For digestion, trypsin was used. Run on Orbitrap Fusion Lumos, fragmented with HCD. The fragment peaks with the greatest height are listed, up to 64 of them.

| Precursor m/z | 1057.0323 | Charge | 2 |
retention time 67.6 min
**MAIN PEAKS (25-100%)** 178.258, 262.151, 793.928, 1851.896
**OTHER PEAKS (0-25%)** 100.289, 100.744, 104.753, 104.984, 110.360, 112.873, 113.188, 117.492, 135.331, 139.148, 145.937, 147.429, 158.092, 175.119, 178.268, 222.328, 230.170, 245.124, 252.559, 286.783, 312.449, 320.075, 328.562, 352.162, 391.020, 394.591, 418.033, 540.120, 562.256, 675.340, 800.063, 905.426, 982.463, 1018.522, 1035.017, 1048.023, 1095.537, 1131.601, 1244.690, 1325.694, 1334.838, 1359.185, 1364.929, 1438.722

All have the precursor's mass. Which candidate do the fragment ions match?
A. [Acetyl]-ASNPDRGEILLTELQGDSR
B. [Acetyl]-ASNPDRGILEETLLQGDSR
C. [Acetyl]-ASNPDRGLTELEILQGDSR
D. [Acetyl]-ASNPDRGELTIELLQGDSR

Answer: A

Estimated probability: 0.99
Peak annotations:
ion	m/z
y1-NH3	158.092
y1	175.119
y2-NH3	245.124
y2	262.151
y5	562.256
y6	675.340
y14++	793.928
y8	905.426
b9	982.463
y9	1018.522
precursor-H2O++	1048.023
b10	1095.537
y10	1131.601
y11	1244.690
b13	1438.722
b17	1851.896